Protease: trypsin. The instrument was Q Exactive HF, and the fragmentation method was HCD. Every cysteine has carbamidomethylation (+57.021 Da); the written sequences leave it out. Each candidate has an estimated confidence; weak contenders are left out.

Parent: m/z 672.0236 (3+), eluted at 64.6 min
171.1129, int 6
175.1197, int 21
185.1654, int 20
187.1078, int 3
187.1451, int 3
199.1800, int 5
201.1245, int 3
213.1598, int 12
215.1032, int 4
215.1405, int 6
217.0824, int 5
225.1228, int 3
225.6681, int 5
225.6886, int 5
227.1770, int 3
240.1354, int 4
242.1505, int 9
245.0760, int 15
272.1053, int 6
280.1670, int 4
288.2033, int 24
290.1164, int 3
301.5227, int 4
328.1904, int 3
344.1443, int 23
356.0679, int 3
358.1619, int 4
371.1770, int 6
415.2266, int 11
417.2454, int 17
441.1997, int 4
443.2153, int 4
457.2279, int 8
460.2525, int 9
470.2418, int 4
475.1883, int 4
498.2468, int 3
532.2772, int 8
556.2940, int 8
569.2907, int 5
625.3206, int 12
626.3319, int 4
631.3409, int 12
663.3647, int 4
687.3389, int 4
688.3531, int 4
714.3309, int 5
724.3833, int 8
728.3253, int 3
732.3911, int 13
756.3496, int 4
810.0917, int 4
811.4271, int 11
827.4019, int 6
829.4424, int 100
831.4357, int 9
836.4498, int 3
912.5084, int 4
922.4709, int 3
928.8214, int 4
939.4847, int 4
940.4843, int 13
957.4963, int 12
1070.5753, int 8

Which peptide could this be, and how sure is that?
LVDEVMASVLQPTVDELR
Posterior probability: 0.99

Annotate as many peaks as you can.
ion	m/z
y1	175.1197
y2	288.2033
y3	417.2454
y4	532.2772
y5	631.3409
y6	732.3911
y7	829.4424
y7^2	415.2266
y8	957.4963
y9	1070.5753
b2	213.1598
b3	328.1904
b4	457.2279
b5	556.2940
b6	687.3389
y7-H2O	811.4271
y8-H2O	939.4847
y8-NH3	940.4843
y8-H2O^2	470.2418
b8-H2O	827.4019
a2	185.1654
int. SV	187.1078
int. TV	201.1245
int. VD	215.1032
int. DE-CO	217.0824
int. LQ	242.1505
int. DE	245.0760
int. MAS-H2O	272.1053
int. MAS	290.1164
int. VDE	344.1443
int. DEL	358.1619
int. VDEV	443.2153
int. DEVM	475.1883